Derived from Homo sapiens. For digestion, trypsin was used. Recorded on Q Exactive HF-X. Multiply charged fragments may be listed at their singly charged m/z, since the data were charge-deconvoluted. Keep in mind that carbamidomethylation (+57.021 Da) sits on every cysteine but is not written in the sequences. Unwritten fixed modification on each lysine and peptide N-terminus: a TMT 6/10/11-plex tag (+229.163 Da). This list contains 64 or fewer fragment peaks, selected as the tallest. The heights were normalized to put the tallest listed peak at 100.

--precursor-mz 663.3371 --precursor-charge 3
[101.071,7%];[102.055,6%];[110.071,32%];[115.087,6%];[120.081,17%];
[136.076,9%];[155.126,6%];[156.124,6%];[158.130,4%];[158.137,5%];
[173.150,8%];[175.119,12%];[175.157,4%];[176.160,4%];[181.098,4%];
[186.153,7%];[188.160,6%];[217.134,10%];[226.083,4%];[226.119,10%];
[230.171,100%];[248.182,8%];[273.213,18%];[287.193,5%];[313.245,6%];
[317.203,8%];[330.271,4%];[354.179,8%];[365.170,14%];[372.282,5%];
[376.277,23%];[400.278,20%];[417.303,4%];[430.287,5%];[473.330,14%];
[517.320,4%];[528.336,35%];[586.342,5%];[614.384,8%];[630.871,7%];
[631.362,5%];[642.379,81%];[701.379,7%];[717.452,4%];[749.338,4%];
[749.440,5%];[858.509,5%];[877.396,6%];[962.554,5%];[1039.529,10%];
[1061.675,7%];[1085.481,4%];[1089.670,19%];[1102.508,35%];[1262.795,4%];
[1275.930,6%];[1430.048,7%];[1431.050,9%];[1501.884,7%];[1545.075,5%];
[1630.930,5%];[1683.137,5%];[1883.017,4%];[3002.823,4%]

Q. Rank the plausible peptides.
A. GLQNPFPQQMQNNSR
Assignment confidence: 99%

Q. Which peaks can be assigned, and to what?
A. y1 = 175.119, y6 = 749.338, y7 = 877.396, y9 = 1102.508, b1 = 287.193, b2 = 400.278, b3 = 528.336, b4 = 642.379, y9-NH3 = 1085.481, a2 = 372.282, a4 = 614.384, int. PQQ = 354.179, immonium Q = 101.071, immonium F = 120.081, intact tag = 230.171

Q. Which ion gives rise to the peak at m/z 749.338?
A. m/z 749.338 represents y6, namely the last 6 residues (MQNNSR), charge 1+.